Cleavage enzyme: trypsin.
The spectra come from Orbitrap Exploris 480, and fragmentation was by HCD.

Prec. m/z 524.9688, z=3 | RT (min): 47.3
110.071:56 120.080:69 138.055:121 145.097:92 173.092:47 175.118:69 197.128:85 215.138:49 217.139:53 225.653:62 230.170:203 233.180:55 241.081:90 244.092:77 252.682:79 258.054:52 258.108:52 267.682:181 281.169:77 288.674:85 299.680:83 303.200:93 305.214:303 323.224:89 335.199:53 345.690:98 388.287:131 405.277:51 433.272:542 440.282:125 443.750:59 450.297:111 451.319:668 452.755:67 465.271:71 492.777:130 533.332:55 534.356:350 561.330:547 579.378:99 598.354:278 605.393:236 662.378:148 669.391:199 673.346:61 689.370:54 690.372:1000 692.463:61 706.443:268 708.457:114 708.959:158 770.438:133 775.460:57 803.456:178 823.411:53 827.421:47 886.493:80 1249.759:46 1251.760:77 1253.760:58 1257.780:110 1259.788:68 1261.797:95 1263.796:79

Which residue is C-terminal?
Lysine, i.e. K.

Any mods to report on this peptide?
Yes, namely a TMTpro tag on the N-terminus, deamidation on Q3, oxidation on M7 and a TMTpro tag on K8.

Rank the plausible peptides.
[+304.2071]-QQQ[+0.9840]LTAM[+15.9949]K[+304.2071]
Estimated confidence: 0.99

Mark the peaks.
451.319 -> y(1) | 598.354 -> y(2) | 299.680 -> y(2)++ | 669.391 -> y(3) | 335.199 -> y(3)++ | 770.438 -> y(4) | 433.272 -> b(1) | 561.330 -> b(2) | 690.372 -> b(3) | 803.456 -> b(4) | 534.356 -> y(2)-CH4SO | 267.682 -> y(2)-CH4SO++ | 605.393 -> y(3)-CH4SO | 303.200 -> y(3)-CH4SO++ | 706.443 -> y(4)-CH4SO | 673.346 -> b(3)-NH3 | 886.493 -> b(5)-H2O | 405.277 -> a(1) | 533.332 -> a(2) | 662.378 -> a(3) | 775.460 -> a(4) | 145.097 -> int TA-CO | 173.092 -> int TA | 197.128 -> int LT-H2O | 215.138 -> int LT | 258.108 -> int QQ[+0.9840] | 305.214 -> tag ion

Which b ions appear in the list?
b1, b2, b3 and b4.

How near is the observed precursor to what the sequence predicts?
The mass error is +0.5 ppm, as the calculated m/z is 524.9686.

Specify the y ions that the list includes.
y1, y2, y3 and y4.

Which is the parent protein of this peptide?
Myosin-11 (MYH11, P35749), residues 810 to 817; it is shared, with other genes numbering 1.